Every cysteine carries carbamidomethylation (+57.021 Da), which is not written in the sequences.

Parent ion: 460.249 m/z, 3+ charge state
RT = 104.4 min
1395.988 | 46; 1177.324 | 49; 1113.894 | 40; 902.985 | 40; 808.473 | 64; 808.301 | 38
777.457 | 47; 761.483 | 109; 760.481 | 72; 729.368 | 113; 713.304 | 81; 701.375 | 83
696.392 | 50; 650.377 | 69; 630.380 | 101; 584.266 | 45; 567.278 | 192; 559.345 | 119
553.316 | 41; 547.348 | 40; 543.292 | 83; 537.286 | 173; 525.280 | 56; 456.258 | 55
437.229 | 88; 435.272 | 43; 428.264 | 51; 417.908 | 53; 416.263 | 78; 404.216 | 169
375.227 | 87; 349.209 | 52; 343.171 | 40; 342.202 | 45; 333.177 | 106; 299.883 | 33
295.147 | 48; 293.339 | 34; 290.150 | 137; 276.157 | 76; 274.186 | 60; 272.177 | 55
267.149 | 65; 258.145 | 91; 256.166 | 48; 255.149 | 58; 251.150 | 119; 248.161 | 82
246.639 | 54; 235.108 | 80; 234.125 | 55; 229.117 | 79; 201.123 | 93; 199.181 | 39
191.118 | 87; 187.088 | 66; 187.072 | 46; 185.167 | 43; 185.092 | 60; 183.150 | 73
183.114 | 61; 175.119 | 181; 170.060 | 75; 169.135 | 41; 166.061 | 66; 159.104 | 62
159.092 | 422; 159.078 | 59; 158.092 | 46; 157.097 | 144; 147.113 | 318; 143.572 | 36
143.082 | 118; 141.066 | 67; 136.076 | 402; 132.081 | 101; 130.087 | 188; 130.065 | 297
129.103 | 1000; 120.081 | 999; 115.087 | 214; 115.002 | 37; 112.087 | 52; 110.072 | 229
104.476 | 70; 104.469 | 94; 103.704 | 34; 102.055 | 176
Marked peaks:
| m/z | ion |
|---|---|
| 147.113 | y(1)+ +K |
| 248.161 | y(2)+ +T |
| 349.209 | y(3)+ +T |
| 537.286 | y(5)+ +ST |
| 650.377 | y(6)+ +L |
| 343.171 | b(3)+ +REG |
| 456.258 | b(4)+ +I |
| 543.292 | b(5)+ +S |
| 729.368 | b(6)+ +W |
| 129.103 | y(1)-H2O+ |
| 130.087 | y(1)-NH3+ |
| 525.280 | b(5)-H2O+ |
| 428.264 | a(4)+ |
| 701.375 | a(6)+ |
| 102.055 | immonium E |
| 112.087 | immonium R-NH3 |
| 159.092 | immonium W |
Possible identities: {"REGISWLSTTTK": "99%"}
PTMs: none; Formula: C60H99N17O20; Theoretical neutral mass: 1377.7252 Da; Cleavages seen: 8 of 11; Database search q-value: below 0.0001; From protein: Putative phosphoenolpyruvate synthase regulatory protein (BB2621, Q7WJ78); Location: 246-257; Order not fixed by the main ion series: R1-G3, S8-T9
Further peaks fit a co-eluting peptide: IHWM[+15.9949]EVYAGEK, charge 3, m/z 460.22; its peaks: b(2)+ 251.150, y(2)+ 276.157, y(3)+ 333.177, y(4)+ 404.216, b(3)+ 437.229, y(5)+ 567.278, b(4)+ 584.266, b(5)+ 713.304

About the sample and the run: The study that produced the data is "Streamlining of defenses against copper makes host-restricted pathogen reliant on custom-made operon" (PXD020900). The sample was prepared from Bordetella bronchiseptica. Sample conditions: material: cells; medium: Stainer-Scholte medium. The digesting enzyme was trypsin. The mass spectrometer used for acquisition was Q Exactive.